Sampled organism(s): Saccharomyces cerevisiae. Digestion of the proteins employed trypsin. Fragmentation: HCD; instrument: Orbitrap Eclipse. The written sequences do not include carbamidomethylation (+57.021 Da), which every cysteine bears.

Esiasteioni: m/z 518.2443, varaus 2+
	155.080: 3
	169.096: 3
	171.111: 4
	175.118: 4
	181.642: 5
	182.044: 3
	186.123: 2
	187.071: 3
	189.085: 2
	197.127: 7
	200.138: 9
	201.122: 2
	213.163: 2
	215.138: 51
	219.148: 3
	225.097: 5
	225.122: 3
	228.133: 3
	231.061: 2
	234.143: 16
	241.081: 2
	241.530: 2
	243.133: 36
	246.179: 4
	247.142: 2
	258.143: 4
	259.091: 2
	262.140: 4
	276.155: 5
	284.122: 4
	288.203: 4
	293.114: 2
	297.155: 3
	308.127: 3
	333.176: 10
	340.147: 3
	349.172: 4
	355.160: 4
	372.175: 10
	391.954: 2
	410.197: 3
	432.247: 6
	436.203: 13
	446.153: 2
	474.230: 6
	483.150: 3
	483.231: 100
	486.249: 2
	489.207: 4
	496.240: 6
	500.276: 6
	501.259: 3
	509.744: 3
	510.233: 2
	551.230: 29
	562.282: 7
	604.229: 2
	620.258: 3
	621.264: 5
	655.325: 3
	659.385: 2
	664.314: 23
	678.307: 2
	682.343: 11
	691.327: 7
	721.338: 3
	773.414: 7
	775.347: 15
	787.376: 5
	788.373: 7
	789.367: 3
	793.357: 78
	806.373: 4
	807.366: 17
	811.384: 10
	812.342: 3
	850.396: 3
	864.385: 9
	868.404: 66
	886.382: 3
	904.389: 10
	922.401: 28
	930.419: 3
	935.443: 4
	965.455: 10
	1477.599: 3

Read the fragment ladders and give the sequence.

Precursor neutral mass is 1034.474 Da (m/z 518.2443, charge state 2+).

y series from the C-terminal end, starting value H2O + H+ (19.018):
y2 234.143: +215.125 = possibly K + S (order not shown)
y3 349.172: +115.029 = D
y4 436.203: +87.031 = S
y5 551.230: +115.027 = D
y6 664.314: +113.084 = L/I
y7 793.357: +129.043 = E
y8 922.401: +129.044 = E
From: last y ion; to: whole peptide (MH+); difference: 113.08 = L/I

b series, N-terminal residue first, counted from a proton (1.007):
b2 243.133: +242.126 = possibly E + L/I, or K + N (order not shown)
b3 372.175: +129.042 = E

These steps get as far as LEELDSD[215.125], leaving the gaps open. L stands for leucine or isoleucine, which have the same mass.

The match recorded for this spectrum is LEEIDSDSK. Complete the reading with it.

SK weighs 215.127, for the gap of 215.125.
Whole peptide: calculated 1034.477 Da, measured 1034.474.

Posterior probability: 99%
Identified fragments: {"234.143": "y2+", "349.172": "y3+", "436.203": "y4+", "551.230": "y5+", "664.314": "y6+", "793.357": "y7+", "922.401": "y8+", "243.133": "b2+", "372.175": "b3+", "775.347": "y7-H2O+", "904.389": "y8-H2O+", "225.122": "b2-H2O+", "215.138": "a2+", "241.081": "EE-H2O internal", "259.091": "EE internal"}